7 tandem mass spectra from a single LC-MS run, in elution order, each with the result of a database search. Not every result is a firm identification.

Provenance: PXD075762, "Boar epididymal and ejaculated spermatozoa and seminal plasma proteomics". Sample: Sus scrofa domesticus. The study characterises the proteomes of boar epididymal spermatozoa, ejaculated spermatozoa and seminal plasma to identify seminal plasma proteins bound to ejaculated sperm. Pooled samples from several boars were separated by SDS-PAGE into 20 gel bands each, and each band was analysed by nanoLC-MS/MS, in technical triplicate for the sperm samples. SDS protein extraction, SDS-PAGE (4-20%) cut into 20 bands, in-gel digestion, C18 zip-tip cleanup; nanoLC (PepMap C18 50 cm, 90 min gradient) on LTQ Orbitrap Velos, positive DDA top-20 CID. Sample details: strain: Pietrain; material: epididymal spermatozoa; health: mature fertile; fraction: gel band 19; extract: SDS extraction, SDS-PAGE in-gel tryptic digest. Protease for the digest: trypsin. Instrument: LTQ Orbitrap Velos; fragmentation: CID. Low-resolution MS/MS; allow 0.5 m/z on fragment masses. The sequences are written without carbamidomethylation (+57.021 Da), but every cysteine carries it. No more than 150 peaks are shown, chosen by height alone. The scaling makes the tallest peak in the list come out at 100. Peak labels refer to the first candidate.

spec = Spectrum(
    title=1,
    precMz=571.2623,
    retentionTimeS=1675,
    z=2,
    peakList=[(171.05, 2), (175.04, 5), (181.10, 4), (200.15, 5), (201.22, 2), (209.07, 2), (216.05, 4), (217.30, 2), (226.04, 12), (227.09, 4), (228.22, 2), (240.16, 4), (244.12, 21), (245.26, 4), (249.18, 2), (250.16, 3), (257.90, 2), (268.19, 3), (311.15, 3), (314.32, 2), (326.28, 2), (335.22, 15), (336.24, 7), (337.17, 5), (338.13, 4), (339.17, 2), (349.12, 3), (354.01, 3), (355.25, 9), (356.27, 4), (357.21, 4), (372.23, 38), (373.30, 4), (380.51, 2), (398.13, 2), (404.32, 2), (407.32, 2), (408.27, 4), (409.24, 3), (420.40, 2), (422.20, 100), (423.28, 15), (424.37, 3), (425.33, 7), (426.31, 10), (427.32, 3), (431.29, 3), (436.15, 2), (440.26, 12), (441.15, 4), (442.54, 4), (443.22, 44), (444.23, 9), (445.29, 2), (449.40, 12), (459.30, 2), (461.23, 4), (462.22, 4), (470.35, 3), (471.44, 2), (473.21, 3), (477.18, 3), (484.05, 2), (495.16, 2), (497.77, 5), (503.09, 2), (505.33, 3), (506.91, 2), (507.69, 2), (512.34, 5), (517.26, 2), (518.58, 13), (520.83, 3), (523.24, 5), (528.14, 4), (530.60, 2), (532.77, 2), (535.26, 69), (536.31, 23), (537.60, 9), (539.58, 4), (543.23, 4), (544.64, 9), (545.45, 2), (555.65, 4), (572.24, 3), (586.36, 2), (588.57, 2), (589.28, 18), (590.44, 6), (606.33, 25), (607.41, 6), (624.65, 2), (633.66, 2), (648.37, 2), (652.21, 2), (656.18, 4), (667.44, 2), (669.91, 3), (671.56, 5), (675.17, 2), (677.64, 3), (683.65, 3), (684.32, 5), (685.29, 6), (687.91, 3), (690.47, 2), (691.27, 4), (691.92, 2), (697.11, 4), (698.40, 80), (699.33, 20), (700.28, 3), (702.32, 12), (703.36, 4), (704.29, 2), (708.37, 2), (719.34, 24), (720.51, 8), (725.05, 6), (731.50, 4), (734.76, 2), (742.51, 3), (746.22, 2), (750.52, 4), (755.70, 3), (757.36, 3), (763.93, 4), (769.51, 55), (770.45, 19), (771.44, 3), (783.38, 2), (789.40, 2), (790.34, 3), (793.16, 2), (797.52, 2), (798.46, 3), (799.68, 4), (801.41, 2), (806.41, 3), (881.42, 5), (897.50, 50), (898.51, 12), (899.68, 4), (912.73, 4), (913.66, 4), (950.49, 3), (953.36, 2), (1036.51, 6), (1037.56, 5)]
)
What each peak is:
- y2 +CR, 335.22
- y3 +S, 422.20
- y4 +L, 535.26
- y5 +Y, 698.40
- y6 +A, 769.51
- y7 +Q, 897.50
- y7(2+), 449.40
- b2 +NE, 244.12
- b3 +Q, 372.23
- b4 +A, 443.22
- b5 +Y, 606.33
- b6 +L, 719.34
- b7 +S, 806.41
- y7-18(2+), 440.26
- b2-18, 226.04
- b3-17, 355.25
- b4-17, 426.31
- b5-17, 589.28
- b6-17, 702.32
- b7-17, 789.40
- b3 13C, 373.30
- y3 13C, 423.28
- b4-17 13C, 427.32
- b4 13C, 444.23
- y4 13C, 536.31
- b5-17 13C, 590.44
- b5 13C, 607.41
- y5 13C, 699.33
- b6-17 13C, 703.36
- b6 13C, 720.51
- y6 13C, 770.45
- y7 13C, 898.51
Proposed peptide: NEQAYLSCR at M+1, 0.99

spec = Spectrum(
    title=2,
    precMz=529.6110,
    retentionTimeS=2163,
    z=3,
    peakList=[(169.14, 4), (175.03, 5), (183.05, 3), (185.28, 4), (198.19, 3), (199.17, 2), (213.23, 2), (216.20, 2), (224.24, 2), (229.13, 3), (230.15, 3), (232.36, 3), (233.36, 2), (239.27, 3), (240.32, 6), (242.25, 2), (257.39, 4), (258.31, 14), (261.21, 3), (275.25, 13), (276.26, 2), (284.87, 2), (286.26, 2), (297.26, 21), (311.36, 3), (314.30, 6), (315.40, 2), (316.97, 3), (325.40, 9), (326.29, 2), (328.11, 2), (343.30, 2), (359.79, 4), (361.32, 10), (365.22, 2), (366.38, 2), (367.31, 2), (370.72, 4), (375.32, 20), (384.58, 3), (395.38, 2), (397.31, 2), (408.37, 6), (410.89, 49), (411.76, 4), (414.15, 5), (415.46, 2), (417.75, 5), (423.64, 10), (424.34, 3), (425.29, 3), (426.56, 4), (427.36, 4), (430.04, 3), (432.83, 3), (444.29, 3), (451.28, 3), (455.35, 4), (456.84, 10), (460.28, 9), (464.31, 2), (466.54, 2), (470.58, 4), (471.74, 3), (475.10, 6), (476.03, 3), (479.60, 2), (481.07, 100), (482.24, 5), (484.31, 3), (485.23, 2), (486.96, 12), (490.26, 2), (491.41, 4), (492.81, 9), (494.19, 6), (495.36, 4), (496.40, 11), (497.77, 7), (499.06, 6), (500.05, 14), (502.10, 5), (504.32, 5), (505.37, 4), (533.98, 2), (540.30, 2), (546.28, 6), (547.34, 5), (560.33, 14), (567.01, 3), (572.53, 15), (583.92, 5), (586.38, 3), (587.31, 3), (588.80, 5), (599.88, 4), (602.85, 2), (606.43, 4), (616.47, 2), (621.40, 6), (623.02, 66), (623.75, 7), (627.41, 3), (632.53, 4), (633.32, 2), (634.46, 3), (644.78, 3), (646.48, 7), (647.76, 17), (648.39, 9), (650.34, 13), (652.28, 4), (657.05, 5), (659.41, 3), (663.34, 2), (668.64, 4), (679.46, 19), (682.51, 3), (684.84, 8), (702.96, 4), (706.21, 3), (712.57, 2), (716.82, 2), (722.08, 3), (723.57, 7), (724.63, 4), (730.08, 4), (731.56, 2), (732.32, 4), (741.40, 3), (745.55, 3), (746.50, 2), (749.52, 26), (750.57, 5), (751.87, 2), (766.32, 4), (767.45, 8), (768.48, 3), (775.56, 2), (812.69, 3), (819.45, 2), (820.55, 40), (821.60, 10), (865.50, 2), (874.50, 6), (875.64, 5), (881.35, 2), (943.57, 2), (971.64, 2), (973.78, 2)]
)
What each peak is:
- y2 +QK, 275.25
- y5 +GIN[Deamidated], 560.33
- y7 +PY, 820.55
- y7(2+), 410.89
- y8(2+) +V, 460.28
- y10(2+) +SH, 572.53
- y11(2+) +T, 623.02
- y12(2+) +I, 679.46
- b5, 444.29
- b8 +SHV, 767.45
- b7-18, 650.34
- b8-18(2+), 375.32
- y14-18(2+) or b8-18, 749.52
- b8 13C, 768.48
- y7 13C, 821.60
Proposed peptide: AGTITSHVPYGIN[Deamidated]QK, 0.80; else another sequence or form, 0.20

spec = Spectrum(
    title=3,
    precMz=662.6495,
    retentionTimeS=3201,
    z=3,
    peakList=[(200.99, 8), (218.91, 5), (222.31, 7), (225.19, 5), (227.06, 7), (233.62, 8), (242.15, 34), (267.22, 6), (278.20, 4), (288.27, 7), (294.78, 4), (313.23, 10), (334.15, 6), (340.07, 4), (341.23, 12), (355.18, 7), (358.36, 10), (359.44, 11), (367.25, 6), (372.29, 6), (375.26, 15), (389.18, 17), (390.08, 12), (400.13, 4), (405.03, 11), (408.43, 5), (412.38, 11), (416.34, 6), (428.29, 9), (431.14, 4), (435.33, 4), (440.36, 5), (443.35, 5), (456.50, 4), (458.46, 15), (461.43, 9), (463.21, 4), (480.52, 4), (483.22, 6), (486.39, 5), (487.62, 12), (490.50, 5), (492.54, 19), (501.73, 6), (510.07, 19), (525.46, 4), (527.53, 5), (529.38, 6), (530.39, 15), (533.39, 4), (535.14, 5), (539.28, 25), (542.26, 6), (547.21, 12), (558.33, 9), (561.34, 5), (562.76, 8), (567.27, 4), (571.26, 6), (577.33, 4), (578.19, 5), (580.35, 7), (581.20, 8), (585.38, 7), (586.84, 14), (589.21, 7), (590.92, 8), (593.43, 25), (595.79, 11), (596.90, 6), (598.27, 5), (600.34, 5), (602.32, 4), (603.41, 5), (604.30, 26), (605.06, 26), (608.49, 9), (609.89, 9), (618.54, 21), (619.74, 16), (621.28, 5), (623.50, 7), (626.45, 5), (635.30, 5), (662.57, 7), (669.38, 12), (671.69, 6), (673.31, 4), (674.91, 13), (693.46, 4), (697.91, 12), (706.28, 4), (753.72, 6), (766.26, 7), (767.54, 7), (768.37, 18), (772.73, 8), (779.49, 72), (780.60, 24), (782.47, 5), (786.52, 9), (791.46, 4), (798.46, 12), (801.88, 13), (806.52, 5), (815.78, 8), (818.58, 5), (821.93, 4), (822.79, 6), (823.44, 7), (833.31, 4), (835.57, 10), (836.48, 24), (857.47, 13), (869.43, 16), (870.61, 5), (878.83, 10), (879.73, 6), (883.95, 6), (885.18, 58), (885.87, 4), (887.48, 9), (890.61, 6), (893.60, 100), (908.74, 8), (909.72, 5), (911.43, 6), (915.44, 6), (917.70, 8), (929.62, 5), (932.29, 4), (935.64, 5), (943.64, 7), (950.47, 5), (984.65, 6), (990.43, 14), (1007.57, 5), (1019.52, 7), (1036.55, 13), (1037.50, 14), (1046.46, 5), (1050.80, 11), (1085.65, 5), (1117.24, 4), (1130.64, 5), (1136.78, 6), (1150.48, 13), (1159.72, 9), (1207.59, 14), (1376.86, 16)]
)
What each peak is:
- y2 +LR, 288.27
- y3 +S, 375.26
- y4 +W[Dioxidation], 593.43
- y5 +W, 779.49
- y7 +QE, 1036.55
- y8 +N, 1150.48
- y13(2+), 893.60
- b6, 673.31
- b7 +Y, 836.48
- b8 +N, 950.47
- b10 +QE, 1207.59
- b10(2+), 604.30
- b4-18, 412.38
- y5 13C, 780.60
Proposed peptide: SITKENYNQEWW[Dioxidation]SLR, 0.85; else another sequence or form, 0.15

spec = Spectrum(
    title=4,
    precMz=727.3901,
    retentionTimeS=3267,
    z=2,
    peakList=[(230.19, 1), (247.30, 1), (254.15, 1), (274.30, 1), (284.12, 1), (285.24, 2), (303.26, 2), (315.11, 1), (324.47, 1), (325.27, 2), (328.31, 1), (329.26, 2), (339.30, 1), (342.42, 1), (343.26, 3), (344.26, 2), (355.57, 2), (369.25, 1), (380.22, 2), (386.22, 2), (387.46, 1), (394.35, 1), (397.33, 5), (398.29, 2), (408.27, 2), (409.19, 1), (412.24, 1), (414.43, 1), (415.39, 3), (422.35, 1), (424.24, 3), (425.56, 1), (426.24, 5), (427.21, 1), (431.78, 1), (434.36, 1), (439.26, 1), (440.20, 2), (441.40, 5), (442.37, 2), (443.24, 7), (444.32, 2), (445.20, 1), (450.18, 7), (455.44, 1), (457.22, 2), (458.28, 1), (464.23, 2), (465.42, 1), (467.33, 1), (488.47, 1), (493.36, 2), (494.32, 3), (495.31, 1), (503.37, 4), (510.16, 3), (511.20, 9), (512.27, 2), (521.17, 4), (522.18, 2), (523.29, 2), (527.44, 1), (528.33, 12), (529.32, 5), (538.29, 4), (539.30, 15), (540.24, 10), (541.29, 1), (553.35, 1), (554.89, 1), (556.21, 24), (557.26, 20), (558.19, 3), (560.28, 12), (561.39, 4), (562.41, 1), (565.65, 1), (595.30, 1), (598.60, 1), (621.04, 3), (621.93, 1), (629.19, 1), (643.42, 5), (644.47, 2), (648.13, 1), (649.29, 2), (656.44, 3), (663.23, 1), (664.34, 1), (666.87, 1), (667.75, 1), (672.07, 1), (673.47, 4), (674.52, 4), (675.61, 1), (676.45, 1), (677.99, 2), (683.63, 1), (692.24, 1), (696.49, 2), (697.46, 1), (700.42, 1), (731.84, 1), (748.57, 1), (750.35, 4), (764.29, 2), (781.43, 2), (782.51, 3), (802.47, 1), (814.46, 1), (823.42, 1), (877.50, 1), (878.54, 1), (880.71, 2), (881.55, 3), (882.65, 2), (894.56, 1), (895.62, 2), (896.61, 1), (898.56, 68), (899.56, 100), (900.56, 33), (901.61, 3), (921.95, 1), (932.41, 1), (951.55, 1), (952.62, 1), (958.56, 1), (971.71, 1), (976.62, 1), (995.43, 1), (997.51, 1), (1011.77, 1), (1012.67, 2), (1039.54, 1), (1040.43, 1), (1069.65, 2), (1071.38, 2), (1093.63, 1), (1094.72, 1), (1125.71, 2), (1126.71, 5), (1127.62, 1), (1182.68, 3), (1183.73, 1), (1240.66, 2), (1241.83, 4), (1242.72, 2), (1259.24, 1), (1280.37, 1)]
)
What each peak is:
- y4, 503.37
- y5 +G, 560.28
- y6 +L, 673.47
- y8 +PQ, 898.56
- y12(2+), 621.04
- b4, 386.22
- b5 +G, 443.24
- b6 +I, 556.21
- b8 +PQ, 781.43
- y6-17, 656.44
- y8-17, 881.55
- b5-17, 426.24
- b6-18, 538.29
- b6-17, 539.30
- a6, 528.33
- b5-17 13C, 427.21
- b5 13C, 444.32
- y5 13C, 561.39
Proposed peptide: NVN[Deamidated]GGIPQLGSLQR, 0.98

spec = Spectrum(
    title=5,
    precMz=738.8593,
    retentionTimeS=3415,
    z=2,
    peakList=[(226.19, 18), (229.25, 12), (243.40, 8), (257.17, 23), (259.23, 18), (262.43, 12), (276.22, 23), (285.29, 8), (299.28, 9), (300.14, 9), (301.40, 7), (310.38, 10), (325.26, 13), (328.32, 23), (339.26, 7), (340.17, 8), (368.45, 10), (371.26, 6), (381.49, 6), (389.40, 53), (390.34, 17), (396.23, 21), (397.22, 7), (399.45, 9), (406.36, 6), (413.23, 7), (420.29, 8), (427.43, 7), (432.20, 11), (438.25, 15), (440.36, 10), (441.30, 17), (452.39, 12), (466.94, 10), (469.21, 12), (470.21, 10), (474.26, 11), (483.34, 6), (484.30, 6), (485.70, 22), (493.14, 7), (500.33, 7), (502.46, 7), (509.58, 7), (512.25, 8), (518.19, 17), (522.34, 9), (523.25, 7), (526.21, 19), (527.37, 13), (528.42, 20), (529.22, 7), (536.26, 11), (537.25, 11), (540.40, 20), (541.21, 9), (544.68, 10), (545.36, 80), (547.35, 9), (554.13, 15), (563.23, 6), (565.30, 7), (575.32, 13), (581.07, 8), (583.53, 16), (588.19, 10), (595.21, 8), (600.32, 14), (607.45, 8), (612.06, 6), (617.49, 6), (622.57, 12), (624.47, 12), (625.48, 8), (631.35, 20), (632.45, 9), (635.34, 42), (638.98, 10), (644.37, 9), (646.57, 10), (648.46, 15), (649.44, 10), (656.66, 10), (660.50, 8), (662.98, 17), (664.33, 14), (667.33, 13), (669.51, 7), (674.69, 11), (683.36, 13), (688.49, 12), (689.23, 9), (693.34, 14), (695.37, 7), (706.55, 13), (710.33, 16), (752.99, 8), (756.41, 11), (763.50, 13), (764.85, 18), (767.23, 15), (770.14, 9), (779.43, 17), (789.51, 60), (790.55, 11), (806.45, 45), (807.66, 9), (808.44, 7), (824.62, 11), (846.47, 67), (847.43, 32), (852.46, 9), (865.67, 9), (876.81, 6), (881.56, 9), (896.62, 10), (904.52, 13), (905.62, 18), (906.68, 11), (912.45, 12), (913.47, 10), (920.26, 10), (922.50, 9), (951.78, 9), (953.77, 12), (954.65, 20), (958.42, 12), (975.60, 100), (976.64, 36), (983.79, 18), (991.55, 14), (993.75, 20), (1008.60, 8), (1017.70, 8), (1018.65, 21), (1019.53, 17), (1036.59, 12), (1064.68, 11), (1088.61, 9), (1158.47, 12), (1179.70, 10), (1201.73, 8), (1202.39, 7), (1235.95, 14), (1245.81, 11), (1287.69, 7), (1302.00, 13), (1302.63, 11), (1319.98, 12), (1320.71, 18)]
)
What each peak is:
- y5, 595.21
- y7 +PP, 789.51
- y8 +G, 846.47
- y9 +E, 975.60
- y10 +L, 1088.61
- y11 +L, 1201.73
- b2 +FQ, 276.22
- b3 +L, 389.40
- b4 +L, 502.46
- b5 +E, 631.35
- b6 +G, 688.49
- b11, 1245.81
- b12 +G, 1302.63
- b2-17, 259.23
- b3-18, 371.26
- b4-18, 484.30
- b10-18, 1064.68
- a6, 660.50
- b3 13C, 390.34
- b5 13C, 632.45
- y7 13C, 790.55
- y8 13C, 847.43
- y9 13C, 976.64
Proposed peptide: FQLLEGPPEAM[Dioxidation]GR, 0.85; else another sequence or form, 0.15

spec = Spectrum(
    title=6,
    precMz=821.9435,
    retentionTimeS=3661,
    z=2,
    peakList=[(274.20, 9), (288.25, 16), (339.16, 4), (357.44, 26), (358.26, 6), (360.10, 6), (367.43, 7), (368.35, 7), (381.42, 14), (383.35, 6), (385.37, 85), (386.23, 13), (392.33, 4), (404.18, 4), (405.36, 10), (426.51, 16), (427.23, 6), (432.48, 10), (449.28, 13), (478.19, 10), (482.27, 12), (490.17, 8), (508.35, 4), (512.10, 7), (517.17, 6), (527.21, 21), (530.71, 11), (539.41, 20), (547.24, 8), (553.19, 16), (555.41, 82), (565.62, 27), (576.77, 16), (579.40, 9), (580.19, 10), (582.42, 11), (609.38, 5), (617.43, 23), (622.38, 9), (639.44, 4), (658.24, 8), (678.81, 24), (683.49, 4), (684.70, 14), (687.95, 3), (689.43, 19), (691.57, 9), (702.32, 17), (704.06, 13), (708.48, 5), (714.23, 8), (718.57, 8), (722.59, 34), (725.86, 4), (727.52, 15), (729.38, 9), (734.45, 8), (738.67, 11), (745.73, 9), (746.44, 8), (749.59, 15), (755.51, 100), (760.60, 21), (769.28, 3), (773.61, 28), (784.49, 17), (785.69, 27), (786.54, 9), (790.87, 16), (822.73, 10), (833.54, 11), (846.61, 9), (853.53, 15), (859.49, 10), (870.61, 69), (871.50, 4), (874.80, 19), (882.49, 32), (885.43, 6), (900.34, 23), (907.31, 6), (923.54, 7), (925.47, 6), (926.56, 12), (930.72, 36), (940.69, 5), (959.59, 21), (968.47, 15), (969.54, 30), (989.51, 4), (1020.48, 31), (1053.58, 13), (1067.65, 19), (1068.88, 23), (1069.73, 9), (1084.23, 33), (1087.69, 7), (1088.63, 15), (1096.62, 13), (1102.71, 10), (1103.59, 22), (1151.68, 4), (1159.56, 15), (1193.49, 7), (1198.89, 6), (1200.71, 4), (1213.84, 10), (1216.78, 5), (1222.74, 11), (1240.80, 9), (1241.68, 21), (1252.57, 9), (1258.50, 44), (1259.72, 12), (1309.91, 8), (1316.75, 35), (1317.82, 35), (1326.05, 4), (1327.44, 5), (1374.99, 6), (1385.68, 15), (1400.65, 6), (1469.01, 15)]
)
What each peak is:
- y2 +IR, 288.25
- y3 +P, 385.37
- y5 +GI, 555.41
- y7 +AE, 755.51
- y8 +N[Deamidated], 870.61
- y9 +V, 969.54
- y12 +TM[Oxidation]V, 1316.75
- b8, 773.61
- b10 +N[Deamidated]A, 959.59
- b11 +E, 1088.63
- b13 +GI, 1258.50
- y3-18, 367.43
- y3-17, 368.35
- y8-17, 853.53
- b13-17, 1241.68
- y3 13C, 386.23
- y12 13C, 1317.82
Proposed peptide: GVIGTM[Oxidation]VVN[Deamidated]AEGIPIR, 0.99

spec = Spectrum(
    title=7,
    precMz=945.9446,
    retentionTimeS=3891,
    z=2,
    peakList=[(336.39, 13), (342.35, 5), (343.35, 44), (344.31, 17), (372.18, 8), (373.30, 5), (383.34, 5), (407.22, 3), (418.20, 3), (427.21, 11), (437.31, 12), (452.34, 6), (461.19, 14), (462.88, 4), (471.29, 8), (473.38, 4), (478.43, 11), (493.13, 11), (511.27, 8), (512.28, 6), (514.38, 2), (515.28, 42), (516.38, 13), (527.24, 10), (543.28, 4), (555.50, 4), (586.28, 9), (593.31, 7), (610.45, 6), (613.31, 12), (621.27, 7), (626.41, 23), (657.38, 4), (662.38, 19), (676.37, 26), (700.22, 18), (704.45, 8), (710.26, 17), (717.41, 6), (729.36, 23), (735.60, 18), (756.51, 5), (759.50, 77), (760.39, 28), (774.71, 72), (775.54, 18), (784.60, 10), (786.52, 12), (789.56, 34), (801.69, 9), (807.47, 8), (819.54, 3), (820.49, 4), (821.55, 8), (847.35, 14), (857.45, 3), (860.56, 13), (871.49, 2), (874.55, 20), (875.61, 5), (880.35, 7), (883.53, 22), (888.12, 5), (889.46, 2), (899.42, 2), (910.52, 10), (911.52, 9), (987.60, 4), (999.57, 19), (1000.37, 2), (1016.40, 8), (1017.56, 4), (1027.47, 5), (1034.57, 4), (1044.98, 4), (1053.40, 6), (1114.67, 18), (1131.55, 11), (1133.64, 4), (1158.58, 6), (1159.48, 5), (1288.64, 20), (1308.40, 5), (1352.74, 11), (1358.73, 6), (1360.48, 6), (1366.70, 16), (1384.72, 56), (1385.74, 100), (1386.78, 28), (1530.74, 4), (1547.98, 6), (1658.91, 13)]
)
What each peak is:
- y4, 418.20
- y5 +P, 515.28
- y6 +F, 662.38
- y7 +P, 759.50
- y8 +D, 874.55
- y9 +L, 987.60
- y11 +NG, 1158.58
- y13 +PE, 1384.72
- y14 +Y, 1547.98
- y14(2+), 774.71
- y16(2+) +QV, 888.12
- b3 +DQV, 343.35
- b9, 1016.40
- b10 +D, 1131.55
- b15, 1658.91
- y8-17, 857.45
- y13-18, 1366.70
- y14-17, 1530.74
- b5-17, 586.28
- b9-17, 999.57
- b10-17, 1114.67
- b12-17, 1358.73
- a4, 478.43
- a6, 704.45
- y5 13C, 516.38
- y7 13C, 760.39
- y8 13C, 875.61
- b9-17 13C, 1000.37
- b9 13C, 1017.56
- y11 13C, 1159.48
Proposed peptide: DQVYPENGLDPFPGEGR at M+1, 0.55; else DQVYPEN[Deamidated]GLDPFPGEGR, 0.35
A deamidated peptide is hard to tell from a heavier isotope of the unmodified one.